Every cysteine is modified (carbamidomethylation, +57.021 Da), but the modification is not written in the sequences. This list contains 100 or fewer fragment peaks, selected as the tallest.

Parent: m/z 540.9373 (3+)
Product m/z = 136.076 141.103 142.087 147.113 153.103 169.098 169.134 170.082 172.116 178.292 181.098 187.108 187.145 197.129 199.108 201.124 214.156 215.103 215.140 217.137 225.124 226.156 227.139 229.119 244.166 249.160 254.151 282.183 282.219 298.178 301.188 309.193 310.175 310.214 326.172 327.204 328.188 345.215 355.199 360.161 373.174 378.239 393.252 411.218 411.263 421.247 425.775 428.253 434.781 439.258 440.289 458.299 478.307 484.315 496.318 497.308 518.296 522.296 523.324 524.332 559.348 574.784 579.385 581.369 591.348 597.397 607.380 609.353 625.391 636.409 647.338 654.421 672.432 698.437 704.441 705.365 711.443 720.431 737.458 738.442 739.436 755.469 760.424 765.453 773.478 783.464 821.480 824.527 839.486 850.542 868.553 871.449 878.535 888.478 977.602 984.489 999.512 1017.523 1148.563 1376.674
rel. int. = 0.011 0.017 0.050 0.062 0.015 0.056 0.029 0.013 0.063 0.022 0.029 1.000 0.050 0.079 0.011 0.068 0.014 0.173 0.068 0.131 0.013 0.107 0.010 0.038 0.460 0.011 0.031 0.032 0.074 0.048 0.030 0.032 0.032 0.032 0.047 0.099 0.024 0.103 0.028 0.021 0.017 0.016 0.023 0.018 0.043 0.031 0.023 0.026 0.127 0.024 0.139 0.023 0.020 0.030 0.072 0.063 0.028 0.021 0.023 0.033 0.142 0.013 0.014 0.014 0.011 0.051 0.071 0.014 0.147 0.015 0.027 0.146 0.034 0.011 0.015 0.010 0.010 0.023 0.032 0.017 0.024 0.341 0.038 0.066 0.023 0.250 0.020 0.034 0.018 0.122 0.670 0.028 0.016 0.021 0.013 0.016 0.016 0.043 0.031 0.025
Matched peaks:
147.11 y1 +K
518.30 y4 +KQD
647.34 y5 +E
760.42 y6 +L
888.48 y7 +Q
1017.52 y8 +E
1148.56 y9 +M
574.78 y9++
1376.67 y11 +DL
360.16 b3 +MID
373.17 y3-NH3
871.45 y7-NH3
999.51 y8-H2O
217.14 a2
Likeliest peptide: MIDLMEQLEKQDK - 0.90
Modified residues: none
Chemical formula: C68H117N17O24S2
Calculated monoisotopic mass: 1619.7899 Da
Mass error: +0.1 ppm
Bonds covered: 9 of 12

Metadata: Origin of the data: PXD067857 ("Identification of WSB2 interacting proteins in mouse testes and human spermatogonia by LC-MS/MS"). Species in the dataset: Homo sapiens and Mus musculus. Sample details: material: testis lysate; treatment: control IgG pull-down. Proteolysis: trypsin. MS/MS acquired on Orbitrap Fusion Lumos. Charge deconvolution was applied to those fragments whose charge was readable.